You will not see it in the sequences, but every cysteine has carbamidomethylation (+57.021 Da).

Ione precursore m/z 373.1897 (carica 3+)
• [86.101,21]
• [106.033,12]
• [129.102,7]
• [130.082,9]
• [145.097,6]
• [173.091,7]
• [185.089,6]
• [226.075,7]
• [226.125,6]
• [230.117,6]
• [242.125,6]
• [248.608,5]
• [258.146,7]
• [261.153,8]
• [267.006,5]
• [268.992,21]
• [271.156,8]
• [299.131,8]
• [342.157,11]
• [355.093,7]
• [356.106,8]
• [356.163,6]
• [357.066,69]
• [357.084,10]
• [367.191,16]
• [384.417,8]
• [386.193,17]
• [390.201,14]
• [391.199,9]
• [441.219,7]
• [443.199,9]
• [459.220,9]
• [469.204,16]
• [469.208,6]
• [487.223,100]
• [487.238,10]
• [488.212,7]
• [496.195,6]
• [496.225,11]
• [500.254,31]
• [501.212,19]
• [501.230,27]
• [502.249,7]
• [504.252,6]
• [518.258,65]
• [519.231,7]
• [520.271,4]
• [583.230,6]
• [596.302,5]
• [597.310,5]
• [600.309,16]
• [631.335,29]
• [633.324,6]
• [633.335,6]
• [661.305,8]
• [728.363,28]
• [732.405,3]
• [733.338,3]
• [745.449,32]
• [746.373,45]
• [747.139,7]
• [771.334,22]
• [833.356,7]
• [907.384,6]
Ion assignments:
* 390.201 = y3 +NEK
* 518.258 = y4 +Q
* 631.335 = y5 +L
* 271.156 = b2 +RN
* 487.223 = b4 +DT
* 600.309 = b5 +L
* 728.363 = b6 +Q
* 129.102 = y1-H2O
* 258.146 = y2-H2O
* 500.254 = y4-H2O
* 501.230 = y4-NH3
* 469.208 = b4-H2O
* 367.191 = precursor-H2O(3+)
Call: RNDTLQNEK (confidence 0.50) or RNDTIQNEK (confidence 0.50)
I/L variants: identical fragment masses.
Neutral mass: 1116.547 Da

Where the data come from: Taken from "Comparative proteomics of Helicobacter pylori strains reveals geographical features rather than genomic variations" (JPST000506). Digestion was done with trypsin.